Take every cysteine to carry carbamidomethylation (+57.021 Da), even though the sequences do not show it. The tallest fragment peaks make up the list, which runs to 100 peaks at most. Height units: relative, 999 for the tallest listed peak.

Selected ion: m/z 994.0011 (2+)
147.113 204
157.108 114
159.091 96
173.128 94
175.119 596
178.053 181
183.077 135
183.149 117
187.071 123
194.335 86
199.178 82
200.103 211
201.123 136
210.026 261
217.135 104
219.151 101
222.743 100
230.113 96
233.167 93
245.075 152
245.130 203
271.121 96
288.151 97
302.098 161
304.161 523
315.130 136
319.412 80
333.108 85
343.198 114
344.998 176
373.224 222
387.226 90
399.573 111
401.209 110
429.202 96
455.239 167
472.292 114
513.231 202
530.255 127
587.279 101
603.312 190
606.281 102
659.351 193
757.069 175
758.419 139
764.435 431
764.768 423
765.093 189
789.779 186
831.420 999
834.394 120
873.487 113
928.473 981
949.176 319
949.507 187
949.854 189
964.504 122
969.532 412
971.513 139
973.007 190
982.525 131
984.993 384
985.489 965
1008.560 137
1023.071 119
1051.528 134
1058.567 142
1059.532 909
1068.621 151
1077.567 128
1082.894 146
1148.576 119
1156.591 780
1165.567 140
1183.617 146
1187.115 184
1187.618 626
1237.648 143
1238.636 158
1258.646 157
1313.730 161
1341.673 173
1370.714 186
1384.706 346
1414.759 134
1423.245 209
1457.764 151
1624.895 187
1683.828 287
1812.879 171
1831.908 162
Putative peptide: RMLAMPIDLDTLSPEER (near certain, 99%)
Modifications: none | Elemental formula: C84H143N23O28S2 | Monoisotopic mass: 1985.9914 Da | Precursor mass error: -1.9 ppm | Protein: Large ribosomal subunit protein mL55 (MRPL55, Q7Z7F7) | Position in protein: 73-89 | Species: Homo sapiens
Fragment annotation: 157.108 -> y1-H2O, 173.128 -> internal-LS-CO, 175.119 -> y1, 201.123 -> internal-LS, 217.135 -> internal-ML-CO, 245.130 -> internal-ML, 271.121 -> b2-NH3, 288.151 -> b2, 304.161 -> y2, 455.239 -> b4-NH3, 513.231 -> y4-NH3, 530.255 -> y4, 603.312 -> b5, 831.420 -> y7, 928.473 -> b8, 984.993 -> parent-H2O++, 985.489 -> parent-NH3++, 1059.532 -> y9, 1156.591 -> b10, 1370.714 -> b12, 1384.706 -> y12, 1457.764 -> b13, 1683.828 -> b15, 1812.879 -> b16

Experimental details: Species in the dataset: Homo sapiens and Mus musculus. Enzymatic digestion was performed using trypsin. Acquisition was done on Q Exactive.